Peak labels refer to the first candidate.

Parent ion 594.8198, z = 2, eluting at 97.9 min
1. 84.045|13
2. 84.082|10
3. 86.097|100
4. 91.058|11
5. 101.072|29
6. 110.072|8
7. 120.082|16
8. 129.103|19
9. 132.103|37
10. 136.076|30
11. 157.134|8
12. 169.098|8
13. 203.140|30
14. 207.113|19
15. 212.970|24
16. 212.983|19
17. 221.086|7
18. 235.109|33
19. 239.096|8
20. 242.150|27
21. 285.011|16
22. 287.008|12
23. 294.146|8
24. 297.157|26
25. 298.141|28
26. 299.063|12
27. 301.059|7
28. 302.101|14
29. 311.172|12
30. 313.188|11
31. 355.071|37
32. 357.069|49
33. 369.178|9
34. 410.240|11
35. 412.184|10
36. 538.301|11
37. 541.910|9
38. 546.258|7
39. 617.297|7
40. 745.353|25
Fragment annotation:
- y1 +L, 132.10
- y2 +A, 203.14
- b2 +YA, 235.11
- b5 +VDP, 546.26
- b6 +A, 617.30
- b7 +Q, 745.35
- y3-H2O, 313.19
- a2, 207.11
- PAQ internal, 297.16
- PAQL internal, 410.24
- DPAQ internal, 412.18
- PAQLQ internal, 538.30
- immonium Q-NH3, 84.05
- immonium L/I, 86.10
- immonium Q, 101.07
- immonium Y, 136.08
Peptide: YAVDPAQLQAL (firm, 99%)
Modified residues: none
Theoretical neutral mass: 1187.6186 Da
Backbone bonds with an ion: 6 of 10
Species: Homo sapiens
Measured neutral mass: 1187.625 Da
Order taken from the database: Y1-A2, V3-P5, L8-Q9

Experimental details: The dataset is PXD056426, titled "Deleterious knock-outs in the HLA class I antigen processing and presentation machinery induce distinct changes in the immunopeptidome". The sample originates from Homo sapiens. Experimental condition: strain: HAP1; material: cultured cells; extract: HLA class I immunopeptides (W6/32 immunoprecipitation). Keep in mind that nobody digested this sample with a protease before measuring it. Tandem mass spectra were obtained on Q Exactive HF by means of HCD fragmentation.